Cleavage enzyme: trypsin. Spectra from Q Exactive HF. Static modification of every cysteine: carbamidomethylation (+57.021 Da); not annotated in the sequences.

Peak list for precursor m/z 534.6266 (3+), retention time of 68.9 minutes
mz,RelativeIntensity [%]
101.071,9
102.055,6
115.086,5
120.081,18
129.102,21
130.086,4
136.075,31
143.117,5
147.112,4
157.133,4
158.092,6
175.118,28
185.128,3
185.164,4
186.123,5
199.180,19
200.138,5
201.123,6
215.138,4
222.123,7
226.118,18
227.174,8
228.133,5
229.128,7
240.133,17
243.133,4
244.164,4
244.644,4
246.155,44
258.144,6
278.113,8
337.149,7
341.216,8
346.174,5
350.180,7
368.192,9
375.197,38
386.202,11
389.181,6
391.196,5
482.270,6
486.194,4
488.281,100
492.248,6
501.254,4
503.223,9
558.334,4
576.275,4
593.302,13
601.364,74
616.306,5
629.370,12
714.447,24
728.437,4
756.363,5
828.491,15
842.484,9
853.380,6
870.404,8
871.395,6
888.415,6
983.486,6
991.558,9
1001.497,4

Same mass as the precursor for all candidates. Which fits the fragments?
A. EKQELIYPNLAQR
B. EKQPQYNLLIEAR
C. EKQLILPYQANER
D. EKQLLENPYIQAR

B
Matched ions (b and y): 3 for A, 14 for B, 3 for C and 4 for D.

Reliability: 0.99
Annotation:
175.118: y1+
246.155: y2+
375.197: y3+
488.281: y4+
244.644: y4++
601.364: y5+
714.447: y6+
828.491: y7+
991.558: y8+
258.144: b2+
386.202: b3+
888.415: b7+
1001.497: b8+
501.254: b8++
158.092: y1-NH3+
229.128: y2-NH3+
240.133: b2-H2O+
368.192: b3-H2O+
593.302: b5-H2O+
756.363: b6-H2O+
870.404: b7-H2O+
871.395: b7-NH3+
983.486: b8-H2O+
492.248: b8-H2O++
102.055: a1+
199.180: int. LL-CO
200.138: int. NL-CO
215.138: int. IE-CO
226.118: int. QP
227.174: int. LL
228.133: int. NL
243.133: int. IE
278.113: int. YN
341.216: int. NLL
389.181: int. PQY
391.196: int. YNL
482.270: int. KQPQ
503.223: int. PQYN
616.306: int. PQYNL
101.071: immonium Q
136.075: immonium Y